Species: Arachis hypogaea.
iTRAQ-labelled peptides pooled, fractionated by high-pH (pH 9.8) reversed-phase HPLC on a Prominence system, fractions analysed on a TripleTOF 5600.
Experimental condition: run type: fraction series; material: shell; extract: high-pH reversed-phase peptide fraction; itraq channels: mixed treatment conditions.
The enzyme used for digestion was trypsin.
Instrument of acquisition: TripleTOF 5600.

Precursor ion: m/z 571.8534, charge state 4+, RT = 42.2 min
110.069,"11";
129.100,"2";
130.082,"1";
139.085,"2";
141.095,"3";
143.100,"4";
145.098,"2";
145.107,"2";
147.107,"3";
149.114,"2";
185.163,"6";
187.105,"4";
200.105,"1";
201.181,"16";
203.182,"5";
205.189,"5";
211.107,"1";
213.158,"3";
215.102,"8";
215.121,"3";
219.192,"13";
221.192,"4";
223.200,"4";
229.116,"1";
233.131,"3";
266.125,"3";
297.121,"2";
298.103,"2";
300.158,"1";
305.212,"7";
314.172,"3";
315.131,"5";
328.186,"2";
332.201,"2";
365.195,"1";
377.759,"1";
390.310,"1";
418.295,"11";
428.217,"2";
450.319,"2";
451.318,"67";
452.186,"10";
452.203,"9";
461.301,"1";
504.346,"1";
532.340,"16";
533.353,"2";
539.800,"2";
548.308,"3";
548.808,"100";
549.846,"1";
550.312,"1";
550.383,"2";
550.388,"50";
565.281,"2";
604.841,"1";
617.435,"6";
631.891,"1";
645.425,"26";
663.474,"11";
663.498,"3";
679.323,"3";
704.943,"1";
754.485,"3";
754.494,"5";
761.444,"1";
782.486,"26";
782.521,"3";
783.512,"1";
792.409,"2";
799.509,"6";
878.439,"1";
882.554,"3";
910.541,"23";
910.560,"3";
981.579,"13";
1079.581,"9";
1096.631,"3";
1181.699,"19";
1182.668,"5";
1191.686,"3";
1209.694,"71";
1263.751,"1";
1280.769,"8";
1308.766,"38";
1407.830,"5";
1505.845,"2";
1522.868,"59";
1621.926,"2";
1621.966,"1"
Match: (itraq8)-INLHQADLVVDVLVK(itraq8) (firm)
Modified residues: an iTRAQ 8-plex tag on the N-terminus and an iTRAQ 8-plex tag on K15
Elemental formula: C90[13C]14H178N26[15N]2O28
Backbone bonds with an ion: 14 of 14
Precursor neutral mass: 2283.384 Da
Order not shown by the fragments: none
Peak labels: imm. H = 110.069, QA internal = 200.105, VD internal = 215.102, HQ internal = 266.125, ADL internal = 300.158, cleaved tag = 305.212, VVD internal = 314.172, QAD internal = 315.131, DLV internal = 328.186, NLH internal = 365.195, b1 = 418.295, QADL internal = 428.217, y1 = 451.318, HQAD internal = 452.186, a2 = 504.346, b2 = 532.340, b7-H2O(2+) = 539.800, b7(2+) = 548.808, y2 = 550.388, a3 = 617.435, b3 = 645.425, y3 = 663.474, a4 = 754.494, b4 = 782.486, a5 = 882.554, b5 = 910.541, b6 = 981.579, b7-NH3 = 1079.581, a8 = 1181.699, b8-H2O = 1191.686, b8 = 1209.694, a9 = 1280.769, b9 = 1308.766, b10 = 1407.830, b11-NH3 = 1505.845, b11 = 1522.868, b12 = 1621.926, y12-H2O = 1621.966